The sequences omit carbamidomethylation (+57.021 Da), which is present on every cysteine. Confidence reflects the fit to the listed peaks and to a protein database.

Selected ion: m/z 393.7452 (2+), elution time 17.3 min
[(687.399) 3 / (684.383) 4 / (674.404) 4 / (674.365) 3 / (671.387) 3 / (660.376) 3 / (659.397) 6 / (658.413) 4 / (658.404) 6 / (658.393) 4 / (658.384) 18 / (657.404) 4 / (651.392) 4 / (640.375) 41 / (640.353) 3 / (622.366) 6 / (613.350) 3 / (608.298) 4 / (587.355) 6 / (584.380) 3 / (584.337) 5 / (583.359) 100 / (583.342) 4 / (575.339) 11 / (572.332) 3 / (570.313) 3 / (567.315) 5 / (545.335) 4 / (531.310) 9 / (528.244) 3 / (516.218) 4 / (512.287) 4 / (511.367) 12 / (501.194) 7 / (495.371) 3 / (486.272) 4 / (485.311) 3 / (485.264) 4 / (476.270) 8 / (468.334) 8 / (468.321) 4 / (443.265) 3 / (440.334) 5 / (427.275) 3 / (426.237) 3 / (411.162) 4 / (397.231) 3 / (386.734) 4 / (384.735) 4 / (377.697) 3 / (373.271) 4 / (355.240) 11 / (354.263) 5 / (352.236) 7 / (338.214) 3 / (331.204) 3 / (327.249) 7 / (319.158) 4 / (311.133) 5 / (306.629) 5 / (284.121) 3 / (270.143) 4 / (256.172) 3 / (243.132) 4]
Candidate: VRVLDGK - medium, 65%
Measured neutral mass: 785.476 Da
Marked peaks: 256.172 = b_2; 319.158 = y_3; 327.249 = a_3; 338.214 = b_3-NH3; 355.240 = b_3; 384.735 = parent-H2O^2; 440.334 = a_4; 468.334 = b_4; 531.310 = y_5; 583.359 = b_5; 622.366 = b_6-H2O; 640.375 = b_6; 687.399 = y_6

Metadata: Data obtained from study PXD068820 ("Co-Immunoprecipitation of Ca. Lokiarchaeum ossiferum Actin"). The sample under study is from Candidatus Lokiarchaeum ossiferum. Mild formaldehyde crosslinking, detergent lysis, anti-Lokiactin or IgG magnetic-bead IP; on-bead LysC/trypsin digestion, C18 StageTips; nanoLC (Aurora C18, 60 min gradient) on timsTOF HT in DDA-PASEF mode; FragPipe label-free quantification. Recorded for this sample: material: formaldehyde-crosslinked cell lysate; treatment: IgG beads (control); extract: immunoprecipitation, on-bead digest. Proteins were cut into peptides with trypsin. Measured on timsTOF HT.